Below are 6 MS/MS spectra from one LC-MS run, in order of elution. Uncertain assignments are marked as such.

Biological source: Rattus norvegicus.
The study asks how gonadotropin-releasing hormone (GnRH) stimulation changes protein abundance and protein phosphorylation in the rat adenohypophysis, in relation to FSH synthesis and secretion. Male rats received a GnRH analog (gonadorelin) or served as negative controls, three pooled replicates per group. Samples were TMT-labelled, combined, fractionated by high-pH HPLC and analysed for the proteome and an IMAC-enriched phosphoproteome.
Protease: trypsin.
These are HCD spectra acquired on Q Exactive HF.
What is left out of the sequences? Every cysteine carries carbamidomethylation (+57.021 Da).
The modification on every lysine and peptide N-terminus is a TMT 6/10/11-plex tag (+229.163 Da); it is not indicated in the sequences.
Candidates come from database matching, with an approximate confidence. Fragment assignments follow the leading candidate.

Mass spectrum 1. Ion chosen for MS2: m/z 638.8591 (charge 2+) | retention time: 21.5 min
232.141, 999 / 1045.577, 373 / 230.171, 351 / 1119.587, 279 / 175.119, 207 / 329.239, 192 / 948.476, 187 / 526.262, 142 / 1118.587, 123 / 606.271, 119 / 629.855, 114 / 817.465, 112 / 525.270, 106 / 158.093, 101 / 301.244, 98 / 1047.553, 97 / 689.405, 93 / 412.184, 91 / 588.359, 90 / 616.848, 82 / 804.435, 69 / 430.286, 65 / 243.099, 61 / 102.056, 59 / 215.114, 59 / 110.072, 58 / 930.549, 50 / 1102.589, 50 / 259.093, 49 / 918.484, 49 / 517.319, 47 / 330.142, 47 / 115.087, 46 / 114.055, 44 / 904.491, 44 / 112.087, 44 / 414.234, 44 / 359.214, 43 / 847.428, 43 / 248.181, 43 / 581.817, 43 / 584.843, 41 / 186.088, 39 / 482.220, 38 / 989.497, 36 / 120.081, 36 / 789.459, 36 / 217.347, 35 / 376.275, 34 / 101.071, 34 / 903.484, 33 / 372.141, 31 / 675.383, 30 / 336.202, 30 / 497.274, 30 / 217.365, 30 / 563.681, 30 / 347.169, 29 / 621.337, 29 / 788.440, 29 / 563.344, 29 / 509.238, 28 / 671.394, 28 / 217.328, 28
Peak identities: y1 +R (175.119), y2 +G (232.141), y3 +N(deam) (347.169), y8 (847.428), y9 +T (948.476), b1 +V (329.239), b2 +T (430.286), b3 +S (517.319), b4 +A (588.359), b5 +T (689.405), b6 +Q (817.465), b7 +L (930.549), b8 +N(deam) (1045.577), b9 +G (1102.589), y1-NH3 (158.093), y2-NH3 (215.114), y3-NH3 (330.142), b5-H2O (671.394), a1 (301.244), precursor-H2O²⁺ (629.855), internal-ATQL (414.234), immonium Q (101.071), immonium R-NH3 (112.087), tag ion (230.171)
Proposed sequence: VTSATQLN(deam)GR
Chance of being right: 0.99
Runners-up: none
Modifications: deamidation on N8 | Cleavages seen: 9 of 9 | Organism: Rattus norvegicus | Measured neutral mass: 1275.704 Da | Order taken from the database: none

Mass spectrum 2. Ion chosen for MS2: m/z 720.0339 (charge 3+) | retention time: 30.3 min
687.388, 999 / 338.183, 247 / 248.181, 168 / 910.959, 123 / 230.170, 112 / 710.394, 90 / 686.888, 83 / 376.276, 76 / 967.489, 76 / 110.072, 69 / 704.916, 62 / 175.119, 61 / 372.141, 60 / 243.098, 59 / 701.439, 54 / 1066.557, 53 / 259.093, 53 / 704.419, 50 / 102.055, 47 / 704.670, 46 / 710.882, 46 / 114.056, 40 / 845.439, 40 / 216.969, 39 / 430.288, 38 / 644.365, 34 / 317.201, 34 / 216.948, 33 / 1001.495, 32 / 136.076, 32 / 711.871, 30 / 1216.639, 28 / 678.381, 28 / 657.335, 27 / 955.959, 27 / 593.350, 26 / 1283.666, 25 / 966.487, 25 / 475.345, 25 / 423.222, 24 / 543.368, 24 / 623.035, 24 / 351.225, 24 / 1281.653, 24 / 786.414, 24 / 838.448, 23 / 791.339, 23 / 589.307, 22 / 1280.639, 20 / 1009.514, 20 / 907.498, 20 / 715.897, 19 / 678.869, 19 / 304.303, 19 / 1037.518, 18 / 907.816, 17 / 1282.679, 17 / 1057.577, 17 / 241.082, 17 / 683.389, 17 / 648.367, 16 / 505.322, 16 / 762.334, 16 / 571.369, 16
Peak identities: -
Proposed sequence: unidentified
Measured neutral mass: 2157.080 Da

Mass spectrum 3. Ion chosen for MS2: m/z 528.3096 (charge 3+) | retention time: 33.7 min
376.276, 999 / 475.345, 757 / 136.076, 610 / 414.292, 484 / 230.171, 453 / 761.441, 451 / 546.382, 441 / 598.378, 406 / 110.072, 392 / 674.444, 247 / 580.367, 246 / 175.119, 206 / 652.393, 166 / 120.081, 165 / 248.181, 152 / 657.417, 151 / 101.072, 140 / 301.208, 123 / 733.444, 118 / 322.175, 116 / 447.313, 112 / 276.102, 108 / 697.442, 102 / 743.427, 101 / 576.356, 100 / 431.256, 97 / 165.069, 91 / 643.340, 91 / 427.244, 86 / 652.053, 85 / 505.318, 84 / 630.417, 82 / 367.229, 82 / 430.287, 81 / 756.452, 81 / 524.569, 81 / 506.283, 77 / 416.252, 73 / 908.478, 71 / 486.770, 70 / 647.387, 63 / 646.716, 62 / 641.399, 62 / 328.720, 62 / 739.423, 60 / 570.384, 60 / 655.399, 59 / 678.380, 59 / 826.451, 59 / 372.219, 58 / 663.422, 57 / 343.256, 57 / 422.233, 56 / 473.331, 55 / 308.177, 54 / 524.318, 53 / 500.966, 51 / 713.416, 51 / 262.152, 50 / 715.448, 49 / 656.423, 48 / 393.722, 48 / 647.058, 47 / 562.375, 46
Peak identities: y1 +K (376.276), y2 +V (475.345), y3 +A (546.382), y4 +Q (674.444), b1 +A (301.208), b2 +I (414.292), b4 +PS (598.378), b5 +Y (761.441), b6 +M(ox) (908.478), y4-NH3 (657.417), b4-H2O (580.367), b5-H2O (743.427), a4 (570.384), a5 (733.444), internal-M(ox)Q (276.102), immonium Q (101.072), immonium Y (136.076), tag ion (230.171)
Proposed sequence: AIPSYM(ox)QAVK as its M+1 isotope
Chance of being right: 0.99
Runners-up: none
Modifications: oxidation on M6 | Cleavages seen: 8 of 9 | Measured neutral mass: 1581.907 Da (M+1 peak) | Order taken from the database: P3-S4

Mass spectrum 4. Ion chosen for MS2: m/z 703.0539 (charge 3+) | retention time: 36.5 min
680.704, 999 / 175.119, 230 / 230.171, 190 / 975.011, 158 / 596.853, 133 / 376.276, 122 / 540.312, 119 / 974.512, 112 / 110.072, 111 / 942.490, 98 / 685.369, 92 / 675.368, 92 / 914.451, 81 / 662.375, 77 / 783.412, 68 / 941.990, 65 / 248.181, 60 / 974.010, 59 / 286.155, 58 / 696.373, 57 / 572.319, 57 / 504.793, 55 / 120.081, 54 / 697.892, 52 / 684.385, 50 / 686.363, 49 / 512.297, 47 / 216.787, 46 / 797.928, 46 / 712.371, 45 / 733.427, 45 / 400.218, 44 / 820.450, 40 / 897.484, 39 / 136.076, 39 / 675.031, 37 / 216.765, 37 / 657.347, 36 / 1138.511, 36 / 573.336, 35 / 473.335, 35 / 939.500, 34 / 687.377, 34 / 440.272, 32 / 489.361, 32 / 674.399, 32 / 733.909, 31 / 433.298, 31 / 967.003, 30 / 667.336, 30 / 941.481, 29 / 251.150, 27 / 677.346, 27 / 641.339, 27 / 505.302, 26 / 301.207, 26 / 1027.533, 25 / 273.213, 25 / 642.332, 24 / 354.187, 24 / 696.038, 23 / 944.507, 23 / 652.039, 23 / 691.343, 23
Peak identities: y1 +R (175.119), y4 +ISH (512.297), y5 +E (641.339), y6 +A (712.371), y7 +A (783.412), y8 +M (914.451), y9 +L (1027.533), b3²⁺ +KYE (440.272), b4²⁺ +E (504.793), b5²⁺ +A (540.312), b6²⁺ +L (596.853), b7²⁺ +M (662.375), b8²⁺ +A (697.892), b10²⁺ +AE (797.928), immonium H (110.072), immonium Y (136.076), tag ion (230.171)
Proposed sequence: KYEEALMAAEISHR as its M+1 isotope
Chance of being right: 0.99
Runners-up: none
Modifications: only the fixed ones | Cleavages seen: 9 of 13 | Measured neutral mass: 2106.140 Da (M+1 peak) | Order taken from the database: K1-E3, I11-H13

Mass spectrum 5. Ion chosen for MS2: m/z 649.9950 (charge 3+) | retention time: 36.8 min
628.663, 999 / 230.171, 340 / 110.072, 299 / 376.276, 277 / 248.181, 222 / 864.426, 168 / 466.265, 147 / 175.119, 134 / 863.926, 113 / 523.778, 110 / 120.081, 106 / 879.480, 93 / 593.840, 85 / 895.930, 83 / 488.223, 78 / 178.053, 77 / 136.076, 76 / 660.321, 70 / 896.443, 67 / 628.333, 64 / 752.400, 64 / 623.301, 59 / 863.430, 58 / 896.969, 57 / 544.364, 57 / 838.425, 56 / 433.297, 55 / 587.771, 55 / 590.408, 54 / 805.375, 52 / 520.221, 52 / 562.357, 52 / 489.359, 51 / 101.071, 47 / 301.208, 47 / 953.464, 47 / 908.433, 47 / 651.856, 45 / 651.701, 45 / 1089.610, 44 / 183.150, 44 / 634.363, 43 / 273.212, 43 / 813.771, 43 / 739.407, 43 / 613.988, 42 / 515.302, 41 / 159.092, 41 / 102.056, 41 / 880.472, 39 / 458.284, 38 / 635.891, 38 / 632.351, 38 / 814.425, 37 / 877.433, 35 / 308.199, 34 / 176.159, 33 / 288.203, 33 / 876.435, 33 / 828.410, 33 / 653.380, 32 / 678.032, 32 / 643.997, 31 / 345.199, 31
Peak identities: y1 +K (376.276), y2 +W (562.357), y6²⁺ (523.778), b1 +A (301.208), b7²⁺ (520.221), y8-NH3²⁺ (623.301), b6-CH4SO (838.425), a1 (273.212), precursor-CH4SO³⁺ (628.663), precursor-H2O³⁺ (643.997), immonium H (110.072), immonium F (120.081), immonium W (159.092), tag ion (230.171)
Proposed sequence: AHTM(ox)TDDVTFWK with a sodium ion in place of a proton (+21.982 Da); the site is not settled
Chance of being right: 0.40
Runners-up: something unlisted, 0.60
Measured neutral mass: 1946.963 Da

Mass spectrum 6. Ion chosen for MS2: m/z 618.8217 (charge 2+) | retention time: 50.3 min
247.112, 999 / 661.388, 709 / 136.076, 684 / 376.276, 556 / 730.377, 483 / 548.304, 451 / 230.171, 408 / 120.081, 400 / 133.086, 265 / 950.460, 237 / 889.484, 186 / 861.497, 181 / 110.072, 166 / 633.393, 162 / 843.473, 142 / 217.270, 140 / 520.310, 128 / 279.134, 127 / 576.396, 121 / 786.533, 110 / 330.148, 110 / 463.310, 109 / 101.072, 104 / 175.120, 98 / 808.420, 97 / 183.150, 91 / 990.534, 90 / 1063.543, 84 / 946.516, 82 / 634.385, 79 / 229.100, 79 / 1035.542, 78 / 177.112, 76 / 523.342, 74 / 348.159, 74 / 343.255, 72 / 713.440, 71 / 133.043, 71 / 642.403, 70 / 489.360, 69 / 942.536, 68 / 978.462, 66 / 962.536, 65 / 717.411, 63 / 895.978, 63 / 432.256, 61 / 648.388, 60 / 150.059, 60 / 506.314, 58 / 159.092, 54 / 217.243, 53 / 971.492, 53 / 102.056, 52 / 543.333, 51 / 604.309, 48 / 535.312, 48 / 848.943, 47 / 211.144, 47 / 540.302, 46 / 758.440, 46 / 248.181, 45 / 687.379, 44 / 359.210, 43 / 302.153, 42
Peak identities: y1 +M (150.059), y2 +P (247.112), y3 +T (348.159), b4 (548.304), b5 +L (661.388), b6 +P (758.440), b7 +M (889.484), b8 +T (990.534), y2-H2O (229.100), y3-H2O (330.148), a4 (520.310), a5 (633.393), a8 (962.536), immonium F (120.081), tag ion (230.171)
Proposed sequence: GGGFLPMTPM
Chance of being right: 0.99
Runners-up: none
Modifications: only the fixed ones | Cleavages seen: 6 of 9 | Organism: Rattus norvegicus | Measured neutral mass: 1235.629 Da | Order taken from the database: G1-F4